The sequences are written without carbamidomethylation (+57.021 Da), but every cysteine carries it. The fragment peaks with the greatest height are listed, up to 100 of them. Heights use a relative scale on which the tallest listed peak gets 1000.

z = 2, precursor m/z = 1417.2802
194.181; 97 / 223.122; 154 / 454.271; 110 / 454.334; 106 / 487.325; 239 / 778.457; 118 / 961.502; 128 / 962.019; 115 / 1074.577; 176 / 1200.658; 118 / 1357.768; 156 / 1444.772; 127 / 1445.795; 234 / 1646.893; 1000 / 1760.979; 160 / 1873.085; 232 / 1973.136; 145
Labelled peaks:
| m/z | ion |
|---|---|
| 487.325 | y4 |
| 1357.768 | y14 |
| 1444.772 | y15 |
| 1646.893 | y17 |
| 1873.085 | y19 |
| 961.502 | b9 |
| 1074.577 | b10 |
Assignment: VFQTTGDIVLLTTSGTGAVEASVVNLIK 60%
Precursor neutral mass: 2832.546 Da

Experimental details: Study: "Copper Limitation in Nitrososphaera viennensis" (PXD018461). Sample origin: Nitrososphaera viennensis EN76. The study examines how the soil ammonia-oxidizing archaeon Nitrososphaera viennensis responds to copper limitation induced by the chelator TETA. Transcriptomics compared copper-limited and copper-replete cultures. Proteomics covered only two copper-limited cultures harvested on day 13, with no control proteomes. Recorded for this sample: strain: EN76; material: cells; treatment: copper limitation (TETA chelator); time: 13 days; extract: TRIzol protein extract. Enzyme: trypsin. Measured on Q Exactive Plus. Note that fragments of known charge are reported as if singly charged.